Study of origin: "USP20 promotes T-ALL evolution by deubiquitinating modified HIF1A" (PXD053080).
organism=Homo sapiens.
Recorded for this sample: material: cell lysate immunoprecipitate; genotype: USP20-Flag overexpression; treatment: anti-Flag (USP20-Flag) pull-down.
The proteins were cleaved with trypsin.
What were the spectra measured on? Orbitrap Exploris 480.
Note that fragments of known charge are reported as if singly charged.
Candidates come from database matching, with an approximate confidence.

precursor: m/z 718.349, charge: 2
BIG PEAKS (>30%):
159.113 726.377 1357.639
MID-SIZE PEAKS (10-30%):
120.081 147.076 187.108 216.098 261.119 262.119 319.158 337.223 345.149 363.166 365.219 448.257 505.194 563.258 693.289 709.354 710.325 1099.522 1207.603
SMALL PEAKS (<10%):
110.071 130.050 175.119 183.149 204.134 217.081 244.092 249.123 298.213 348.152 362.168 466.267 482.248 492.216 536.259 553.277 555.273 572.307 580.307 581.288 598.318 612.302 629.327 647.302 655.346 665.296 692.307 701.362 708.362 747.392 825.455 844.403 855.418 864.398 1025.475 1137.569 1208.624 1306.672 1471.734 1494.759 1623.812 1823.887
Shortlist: {"FNTFAEPGPITNQ": "near certain, 99%"}
Mods: none
Theoretical neutral mass: 1434.6779 Da
Intensity explained: 47%
Cleavages seen: 9 of 12
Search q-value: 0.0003
Protein: Ubiquitin carboxyl-terminal hydrolase 20 (USP20, Q9Y2K6)
Residues: 720-732
Measured neutral mass: 1434.683 Da
Termini: one end was not made by the enzyme
Matched peaks: y1 (147.076) | y2 (261.119) | y3 (362.168) | y5 (572.307) | y6 (629.327) | y7 (726.377) | y8 (855.418) | b2 (262.119) | b3 (363.166) | b8 (864.398) | y1-NH3 (130.050) | y2-NH3 (244.092) | y5-NH3 (555.273) | y6-NH3 (612.302) | y7-H2O (708.362) | b5-H2O (563.258) | b6-H2O (692.307) | b6-NH3 (693.289) | internal NT (216.098) | internal TF (249.123) | internal PGPI (365.219) | internal PGPIT (466.267) | internal PGPITN (580.307) | imm F (120.081)